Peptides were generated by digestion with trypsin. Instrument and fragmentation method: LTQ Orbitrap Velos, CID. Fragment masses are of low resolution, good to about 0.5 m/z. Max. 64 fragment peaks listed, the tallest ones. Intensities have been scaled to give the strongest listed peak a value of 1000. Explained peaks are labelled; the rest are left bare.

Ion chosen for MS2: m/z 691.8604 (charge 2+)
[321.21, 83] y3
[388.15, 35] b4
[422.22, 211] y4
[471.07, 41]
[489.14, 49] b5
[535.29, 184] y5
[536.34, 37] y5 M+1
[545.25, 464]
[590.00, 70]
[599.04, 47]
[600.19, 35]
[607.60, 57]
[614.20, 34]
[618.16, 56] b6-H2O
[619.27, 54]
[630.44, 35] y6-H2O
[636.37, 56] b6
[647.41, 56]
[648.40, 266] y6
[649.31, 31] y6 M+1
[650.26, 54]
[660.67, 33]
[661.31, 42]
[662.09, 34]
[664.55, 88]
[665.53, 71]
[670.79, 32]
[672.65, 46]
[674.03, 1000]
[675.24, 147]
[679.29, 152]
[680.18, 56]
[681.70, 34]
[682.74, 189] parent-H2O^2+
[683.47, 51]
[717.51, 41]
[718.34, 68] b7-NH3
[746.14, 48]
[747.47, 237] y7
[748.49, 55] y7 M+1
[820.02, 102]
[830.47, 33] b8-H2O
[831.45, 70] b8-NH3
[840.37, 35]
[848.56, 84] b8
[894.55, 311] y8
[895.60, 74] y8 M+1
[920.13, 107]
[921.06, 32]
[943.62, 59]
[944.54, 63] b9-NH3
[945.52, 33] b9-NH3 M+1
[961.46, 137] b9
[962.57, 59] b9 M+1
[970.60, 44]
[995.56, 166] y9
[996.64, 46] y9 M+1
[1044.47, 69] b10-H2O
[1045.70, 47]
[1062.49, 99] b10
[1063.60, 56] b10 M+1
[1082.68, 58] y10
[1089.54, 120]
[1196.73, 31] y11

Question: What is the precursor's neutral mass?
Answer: The value is 1381.706 Da, the product of (m/z − 1.00728) and 2.

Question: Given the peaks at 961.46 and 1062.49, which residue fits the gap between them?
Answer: The gap is 101.03, which matches threonine (T), residue mass 101.05.

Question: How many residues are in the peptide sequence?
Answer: Its length is 13 residues.

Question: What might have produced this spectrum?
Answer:
1) ADNSTFVLLTSSK | confident, 99%

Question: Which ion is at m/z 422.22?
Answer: m/z 422.22 = y4; the last 4 residues (TSSK), charge 1+.

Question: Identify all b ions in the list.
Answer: b4, b5, b6, b8, b9 and b10.

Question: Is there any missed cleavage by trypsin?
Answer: There are none.

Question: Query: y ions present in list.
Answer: y3, y4, y5, y6, y7, y8, y9, y10 and y11.